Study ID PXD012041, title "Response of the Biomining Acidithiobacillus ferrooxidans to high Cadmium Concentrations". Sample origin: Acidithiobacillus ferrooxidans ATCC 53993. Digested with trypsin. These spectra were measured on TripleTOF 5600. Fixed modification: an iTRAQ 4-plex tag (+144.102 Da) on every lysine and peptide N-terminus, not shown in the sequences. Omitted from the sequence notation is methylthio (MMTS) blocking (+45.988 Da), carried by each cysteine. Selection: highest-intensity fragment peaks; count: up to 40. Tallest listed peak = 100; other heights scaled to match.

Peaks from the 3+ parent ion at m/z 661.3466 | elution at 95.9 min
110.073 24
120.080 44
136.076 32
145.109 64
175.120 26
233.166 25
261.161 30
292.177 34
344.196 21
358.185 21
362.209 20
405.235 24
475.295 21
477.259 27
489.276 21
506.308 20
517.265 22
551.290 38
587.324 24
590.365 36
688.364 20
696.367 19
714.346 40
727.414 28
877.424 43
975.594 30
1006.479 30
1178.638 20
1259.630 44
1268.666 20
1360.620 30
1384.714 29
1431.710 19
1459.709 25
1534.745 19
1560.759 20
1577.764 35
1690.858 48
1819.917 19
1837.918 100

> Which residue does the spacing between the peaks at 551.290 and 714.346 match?
They sit 163.056 apart, and that matches tyrosine (Y) (residue mass 163.063).

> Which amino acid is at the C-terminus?
The residue is arginine (R).

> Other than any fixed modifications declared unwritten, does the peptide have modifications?
No, there is none to report.

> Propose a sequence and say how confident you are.
FLTVTNREYYFQTR
Reliability: secure
Could also be: none in contention

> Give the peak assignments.
175.12 (y1 +R), 551.29 (y4 +FQT), 714.35 (y5 +Y), 877.42 (y6 +Y), 1006.48 (y7 +E), 1577.76 (y12), 1690.86 (y13 +L), 292.18 (b1 +F), 506.31 (b3 +LT), 1268.67 (b9), 1360.62 (y10-NH3), 1459.71 (y11-NH3), 1560.76 (y12-NH3), 120.08 (immonium F), 136.08 (immonium Y), 145.11 (cleaved tag)